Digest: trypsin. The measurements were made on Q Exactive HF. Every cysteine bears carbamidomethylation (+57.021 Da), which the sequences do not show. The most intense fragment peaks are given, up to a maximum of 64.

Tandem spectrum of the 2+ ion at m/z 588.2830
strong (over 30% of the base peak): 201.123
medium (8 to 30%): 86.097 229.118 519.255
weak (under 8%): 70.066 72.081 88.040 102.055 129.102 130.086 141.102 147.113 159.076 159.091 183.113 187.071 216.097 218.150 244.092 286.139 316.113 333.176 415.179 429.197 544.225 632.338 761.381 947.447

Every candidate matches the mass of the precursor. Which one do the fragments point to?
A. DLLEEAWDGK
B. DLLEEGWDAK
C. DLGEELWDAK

C
Matched fragment ions of the b and y series: 3 for A, 6 for B and 11 for C.

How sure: confident
Annotation:
- 147.113: y1+
- 218.150: y2+
- 333.176: y3+
- 519.255: y4+
- 632.338: y5+
- 761.381: y6+
- 947.447: y8+
- 229.118: b2+
- 286.139: b3+
- 415.179: b4+
- 544.225: b5+
- 129.102: y1-H2O+
- 130.086: y1-NH3+
- 88.040: a1+
- 201.123: a2+
- 159.076: internal-GE-CO
- 187.071: internal-GE
- 316.113: internal-GEE
- 429.197: internal-LGEE
- 86.097: L/I immonium
- 102.055: E immonium
- 159.091: W immonium